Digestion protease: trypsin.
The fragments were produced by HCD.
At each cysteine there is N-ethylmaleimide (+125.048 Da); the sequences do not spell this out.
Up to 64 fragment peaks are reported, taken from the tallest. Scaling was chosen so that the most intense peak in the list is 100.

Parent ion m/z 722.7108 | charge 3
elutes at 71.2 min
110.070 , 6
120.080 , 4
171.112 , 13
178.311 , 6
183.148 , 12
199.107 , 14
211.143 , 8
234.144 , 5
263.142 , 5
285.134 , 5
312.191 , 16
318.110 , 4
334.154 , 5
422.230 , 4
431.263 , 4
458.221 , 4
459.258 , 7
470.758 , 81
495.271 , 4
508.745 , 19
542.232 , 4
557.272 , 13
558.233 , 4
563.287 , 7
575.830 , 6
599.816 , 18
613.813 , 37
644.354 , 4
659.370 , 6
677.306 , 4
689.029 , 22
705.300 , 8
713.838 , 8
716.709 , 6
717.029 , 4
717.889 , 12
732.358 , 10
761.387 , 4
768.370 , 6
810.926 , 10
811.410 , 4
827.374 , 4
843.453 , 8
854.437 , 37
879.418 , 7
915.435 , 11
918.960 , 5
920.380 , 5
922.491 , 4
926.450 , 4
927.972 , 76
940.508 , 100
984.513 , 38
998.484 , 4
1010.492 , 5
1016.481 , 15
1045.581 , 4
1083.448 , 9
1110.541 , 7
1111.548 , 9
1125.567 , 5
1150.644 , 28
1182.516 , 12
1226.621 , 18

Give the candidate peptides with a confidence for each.
TPIFSADFHPLPPSPASVASK (prob. 0.99)

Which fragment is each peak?
110.070 is H immonium | 120.080 is F immonium | 171.112 is a2 | 183.148 is PI-CO internal | 199.107 is b2 | 211.143 is PI internal | 234.144 is y2 | 285.134 is FH internal | 312.191 is b3 | 422.230 is y9²⁺ | 431.263 is a4 | 459.258 is b4 | 470.758 is y10²⁺ | 495.271 is FHPL internal | 508.745 is b9²⁺ | 557.272 is b10²⁺ | 575.830 is y12²⁺ | 613.813 is b11²⁺ | 644.354 is y13²⁺ | 659.370 is y7 | 689.029 is y20³⁺ | 716.709 is precursor-H2O³⁺ | 717.029 is precursor-NH3³⁺ | 717.889 is y14²⁺ | 732.358 is b7 | 810.926 is y16²⁺ | 843.453 is y9 | 854.437 is y17²⁺ | 879.418 is b8 | 918.960 is y18-H2O²⁺ | 922.491 is y10-H2O | 927.972 is y18²⁺ | 940.508 is y10 | 984.513 is y19²⁺ | 1016.481 is b9 | 1150.644 is y12 | 1226.621 is b11